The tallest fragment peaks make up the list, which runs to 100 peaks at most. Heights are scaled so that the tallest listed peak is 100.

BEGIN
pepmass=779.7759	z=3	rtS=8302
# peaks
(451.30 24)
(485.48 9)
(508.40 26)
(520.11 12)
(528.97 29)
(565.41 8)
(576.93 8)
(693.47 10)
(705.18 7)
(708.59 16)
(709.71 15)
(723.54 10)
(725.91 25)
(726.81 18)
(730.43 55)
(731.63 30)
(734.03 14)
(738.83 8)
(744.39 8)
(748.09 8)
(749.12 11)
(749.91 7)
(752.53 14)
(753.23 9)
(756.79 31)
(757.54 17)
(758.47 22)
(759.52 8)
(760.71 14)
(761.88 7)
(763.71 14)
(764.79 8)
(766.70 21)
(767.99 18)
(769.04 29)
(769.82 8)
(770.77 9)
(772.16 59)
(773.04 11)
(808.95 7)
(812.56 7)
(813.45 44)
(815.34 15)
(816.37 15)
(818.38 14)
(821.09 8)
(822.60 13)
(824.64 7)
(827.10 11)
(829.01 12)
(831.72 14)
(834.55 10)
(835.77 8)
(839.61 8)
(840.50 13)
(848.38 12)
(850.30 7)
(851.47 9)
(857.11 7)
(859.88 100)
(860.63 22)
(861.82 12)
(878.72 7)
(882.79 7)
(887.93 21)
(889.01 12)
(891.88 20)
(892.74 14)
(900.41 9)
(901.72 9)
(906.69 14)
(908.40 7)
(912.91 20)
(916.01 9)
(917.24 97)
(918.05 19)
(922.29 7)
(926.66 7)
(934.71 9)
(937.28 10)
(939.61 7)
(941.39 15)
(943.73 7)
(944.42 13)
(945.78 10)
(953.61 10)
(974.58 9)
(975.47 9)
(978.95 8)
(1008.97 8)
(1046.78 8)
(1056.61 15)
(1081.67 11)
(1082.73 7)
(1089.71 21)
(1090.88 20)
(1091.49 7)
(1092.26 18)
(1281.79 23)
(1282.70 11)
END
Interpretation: [TMTpro]-LFQFLQAEPHNSLGK[TMTpro]
Match probability: 99%
Calculated mass: 2336.3138 Da
Error: -3.4 ppm
Cleavages seen: 11 of 14
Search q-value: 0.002
Protein match: Enhancer of mRNA-decapping protein 4 (EDC4, Q6P2E9)
Residues: 1369-1383
Organism: Homo sapiens
Residues the ladder does not order: L1-F2, P9-H10, S12-L13
Peaks accounted for: y1 +K[TMTpro] = 451.30 | y2 +G = 508.40 | y4 +SL = 708.59 | y5 +N = 822.60 | y7 +PH = 1056.61 | y7²⁺ = 528.97 | b2 +[TMTpro]-LF = 565.41 | b3 +Q = 693.47 | b4 +F = 840.50 | b5 +L = 953.61 | b6 +Q = 1081.67 | b7²⁺ +A = 576.93 | b8 +E = 1281.79 | b10²⁺ +PH = 758.47 | a4 = 812.56 | b6 M+1 = 1082.73 | b8 M+1 = 1282.70

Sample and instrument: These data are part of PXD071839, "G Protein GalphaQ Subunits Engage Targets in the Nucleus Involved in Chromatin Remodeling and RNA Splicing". The biological material was derived from Homo sapiens. Experimental condition: strain: HEK293A; material: cells; extract: streptavidin pulldown of biotinylated proteins; multiplexed conditions: Galphaq(Q209L)-TurboID, Galphaq(wild type)-TurboID, TurboID-CaaX control. The protease used was trypsin. These are CID spectra acquired on Orbitrap Fusion. Low-resolution MS/MS; allow 0.5 m/z on fragment masses.